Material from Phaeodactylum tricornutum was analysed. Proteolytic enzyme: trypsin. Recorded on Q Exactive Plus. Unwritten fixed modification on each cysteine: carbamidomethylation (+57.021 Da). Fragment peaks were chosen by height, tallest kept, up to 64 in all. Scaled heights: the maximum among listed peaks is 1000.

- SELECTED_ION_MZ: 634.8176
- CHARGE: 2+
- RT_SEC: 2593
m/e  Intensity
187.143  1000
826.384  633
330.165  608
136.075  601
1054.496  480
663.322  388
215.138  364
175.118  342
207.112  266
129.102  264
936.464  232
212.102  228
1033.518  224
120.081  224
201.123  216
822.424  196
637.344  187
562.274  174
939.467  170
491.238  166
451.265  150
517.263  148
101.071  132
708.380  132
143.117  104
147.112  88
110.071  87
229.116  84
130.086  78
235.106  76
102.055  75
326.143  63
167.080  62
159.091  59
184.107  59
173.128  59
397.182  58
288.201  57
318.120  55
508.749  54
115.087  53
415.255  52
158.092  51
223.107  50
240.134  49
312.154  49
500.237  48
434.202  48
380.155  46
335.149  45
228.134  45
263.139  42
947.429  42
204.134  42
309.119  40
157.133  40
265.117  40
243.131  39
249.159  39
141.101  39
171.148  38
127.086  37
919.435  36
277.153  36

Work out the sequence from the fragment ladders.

The precursor ion at m/z 634.8176 carries charge 2+, so its neutral mass is 1267.621 Da.

y ions read from the C-terminal end; the starting point is water plus a proton (19.018):
y1 175.118: +156.100 = R
y2 335.149: +160.031 = C(+57.02)
y? 491.238: +156.089 = a gap that may be R, or G + V (this step gives no order)
y? 562.274: +71.036 = A
y? 663.322: +101.048 = T
y? 826.384: +163.062 = Y
y? 939.467: +113.083 = L/I
y? 1054.496: +115.029 = D
MH+ minus the last y ion: 214.13 = a gap that may be L/I + T (this step gives no order)

Beginning at a proton (1.007), read the b ions from the N-terminus:
b2 215.138: +214.131 = a gap that may be L/I + T (this step gives no order)
b3 330.165: +115.027 = D

These singly charged ions give only part of the sequence: <214.131>DLYTA<156.089>CR. Leu and Ile weigh the same, so both are written L.

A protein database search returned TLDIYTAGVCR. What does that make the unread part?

Gap 214.131 -> TL (214.132)
Gap 156.089 -> GV (156.090)
The whole peptide comes to 1267.623 Da, against 1267.621 measured.

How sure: 99%
Matched peaks: [(187.143, "a2"), (826.384, "y7"), (330.165, "b3"), (136.075, "Y immonium"), (1054.496, "y9"), (663.322, "y6"), (215.138, "b2"), (175.118, "y1"), (201.123, "int(LD-CO)"), (562.274, "y5"), (939.467, "y8"), (491.238, "y4"), (229.116, "int(LD)"), (318.120, "y2-NH3"), (158.092, "y1-NH3"), (312.154, "b3-H2O"), (335.149, "y2"), (228.134, "int(AGV)"), (265.117, "int(YT)"), (249.159, "int(IY-CO)"), (277.153, "int(IY)")]